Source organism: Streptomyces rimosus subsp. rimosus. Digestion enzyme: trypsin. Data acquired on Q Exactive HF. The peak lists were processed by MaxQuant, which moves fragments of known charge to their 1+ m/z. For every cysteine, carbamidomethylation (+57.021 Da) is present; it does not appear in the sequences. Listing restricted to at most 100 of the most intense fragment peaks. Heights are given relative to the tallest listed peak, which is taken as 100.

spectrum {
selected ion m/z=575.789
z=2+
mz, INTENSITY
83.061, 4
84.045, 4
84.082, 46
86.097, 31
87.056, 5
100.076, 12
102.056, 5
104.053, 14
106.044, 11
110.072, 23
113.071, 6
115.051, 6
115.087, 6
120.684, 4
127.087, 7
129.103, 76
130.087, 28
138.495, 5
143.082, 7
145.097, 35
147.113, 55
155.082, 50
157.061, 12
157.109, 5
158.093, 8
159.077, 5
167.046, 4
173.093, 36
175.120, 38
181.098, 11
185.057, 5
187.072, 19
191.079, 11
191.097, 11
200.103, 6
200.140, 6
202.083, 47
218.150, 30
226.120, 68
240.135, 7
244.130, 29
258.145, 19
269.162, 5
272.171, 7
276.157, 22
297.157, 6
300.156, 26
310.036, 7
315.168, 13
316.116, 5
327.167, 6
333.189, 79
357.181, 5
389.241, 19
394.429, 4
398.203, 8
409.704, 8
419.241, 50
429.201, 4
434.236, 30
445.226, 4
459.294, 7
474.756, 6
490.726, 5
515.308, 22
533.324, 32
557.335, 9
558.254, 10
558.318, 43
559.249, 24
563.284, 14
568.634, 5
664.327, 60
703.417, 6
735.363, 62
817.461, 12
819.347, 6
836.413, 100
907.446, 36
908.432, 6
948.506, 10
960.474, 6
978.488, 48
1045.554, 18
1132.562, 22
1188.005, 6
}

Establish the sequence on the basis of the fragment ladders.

The precursor appears at m/z 575.789 with charge 2+; its neutral mass is 1149.563 Da.

y ladder, starting at 19.018 for water plus a proton, read from the C-terminus:
y1 175.120: +156.102 = R
y3 333.189: +158.069 = perhaps A + S, or G + T (order unknown)
y4 434.236: +101.047 = T
y5 563.284: +129.048 = E
y6 664.327: +101.043 = T
y7 735.363: +71.036 = A
y8 836.413: +101.050 = T
y9 907.446: +71.033 = A
y10 978.488: +71.042 = A
Intact peptide (MH+) less the final y ion: 172.08 = perhaps A + T (order unknown)

The b ladder begins at 1.007 (a proton) and is read from the N-terminus:
b2 173.093: +172.086 = perhaps A + T (order unknown)
b3 244.130: +71.037 = A
b4 315.168: +71.038 = A

Reading, N- to C-terminus: [172.086 Da]AATATET[158.069 Da]R (unresolved stretches are given as masses).

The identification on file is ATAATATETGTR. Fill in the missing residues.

The gap of 172.086 is AT, calculated 172.085.
The gap of 158.069 is GT, calculated 158.069.
The whole peptide comes to 1149.563 Da, against 1149.563 measured.

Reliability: very high
Peaks accounted for: {"84.05": "Imm-E-18", "102.06": "Imm-E", "115.09": "internal AA-28", "143.08": "internal AA", "145.10": "a2", "155.08": "b2-18", "157.11": "y1-18", "158.09": "y1-17", "159.08": "internal TG", "173.09": "b2", "175.12": "y1", "226.12": "b3-18", "244.13": "b3", "297.16": "b4-18", "315.17": "b4", "333.19": "y3", "398.20": "b5-18", "409.70": "y8-18^2", "434.24": "y4", "445.23": "y9-18^2", "563.28": "y5", "664.33": "y6", "735.36": "y7", "836.41": "y8", "907.45": "y9", "960.47": "y10-18", "978.49": "y10"}